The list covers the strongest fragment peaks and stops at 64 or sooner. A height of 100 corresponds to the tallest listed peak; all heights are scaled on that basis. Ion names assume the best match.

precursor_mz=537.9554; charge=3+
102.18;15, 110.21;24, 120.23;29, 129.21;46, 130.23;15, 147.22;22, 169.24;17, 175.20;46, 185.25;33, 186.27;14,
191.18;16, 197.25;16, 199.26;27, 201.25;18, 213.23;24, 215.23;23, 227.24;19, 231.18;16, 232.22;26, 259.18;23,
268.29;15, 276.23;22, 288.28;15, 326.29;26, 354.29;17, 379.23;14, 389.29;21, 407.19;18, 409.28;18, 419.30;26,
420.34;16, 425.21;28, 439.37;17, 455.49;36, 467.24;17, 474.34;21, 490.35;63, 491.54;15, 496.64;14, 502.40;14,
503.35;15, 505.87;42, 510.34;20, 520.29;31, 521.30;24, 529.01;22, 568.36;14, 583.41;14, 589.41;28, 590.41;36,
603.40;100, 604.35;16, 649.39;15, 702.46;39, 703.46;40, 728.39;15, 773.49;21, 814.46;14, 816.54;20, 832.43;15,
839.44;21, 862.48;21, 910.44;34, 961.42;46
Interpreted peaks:
175.20: y1
199.26: b2
379.23: b4-H2O
419.30: y3
455.49: b9++
490.35: y4
491.54: y4 M+1
603.40: y5
604.35: y5 M+1
702.46: y6
773.49: y7
839.44: b8
910.44: b9
Candidates:
1) TPTPQEGQAVLALMR - firm, 99%
Calculated mass: 1610.8450 Da
Intensity explained: 29%
Cleavages seen: 7 of 14
From protein: Uncharacterized protein (SPN3US_0098, G5DEJ1)
Residues: 130-144
Protein's organism: Salmonella phage
Order not shown by the fragments: T1-P2, T3-Q8, L13-M14

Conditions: Sample: Salmonella phage SPN3US. Recorded for this sample: material: cells; medium: M9CA medium with glucose. Protease used: trypsin. Instrument | Orbitrap Fusion Lumos. MS2 resolution: low (0.5 m/z tolerance).